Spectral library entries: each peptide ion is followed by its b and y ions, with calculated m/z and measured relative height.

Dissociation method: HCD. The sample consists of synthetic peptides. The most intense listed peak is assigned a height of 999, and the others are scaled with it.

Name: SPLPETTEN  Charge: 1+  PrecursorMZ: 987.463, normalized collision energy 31
185.0921 80 b2
262.1034 80 y2
298.1761 140 b3
363.1510 50 y3
395.2289 60 b4
464.1987 110 y4
524.2715 160 b5
625.3192 90 b6
690.2941 999 y6
726.3668 40 b7
803.3781 100 y7
855.4094 80 b8

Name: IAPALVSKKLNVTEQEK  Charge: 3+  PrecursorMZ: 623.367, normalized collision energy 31
147.1128 182 y1
185.1284 272 b2
276.1554 61 y2
282.1812 303 b3
353.2183 30 b4
404.2140 61 y3
544.8010 61 y9²⁺
608.8484 61 y10²⁺
634.3043 151 y5
652.3644 333 y11²⁺
701.8986 484 y12²⁺
733.3727 61 y6
758.4407 666 y13²⁺
793.9592 575 y14²⁺
842.4856 999 y15²⁺
847.4156 121 y7
878.0042 151 y16²⁺
960.4996 121 y8
1088.5946 91 y9
1303.7216 61 y11

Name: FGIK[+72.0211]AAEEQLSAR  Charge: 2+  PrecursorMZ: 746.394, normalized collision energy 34
175.1190 144 y1
205.0972 93 b2
246.1561 38 y2
318.1812 51 b3
333.1881 77 y3
446.2722 56 y4
518.2973 61 b4
574.3307 125 y5
587.8068 48 y10²⁺
589.3344 23 b5
703.3734 126 y6
832.4159 291 y7
903.4531 659 y8
918.4567 22 b8
974.4902 999 y9
1174.6062 448 y10
1246.6313 19 b11
1287.6903 27 y11
1344.7118 19 y12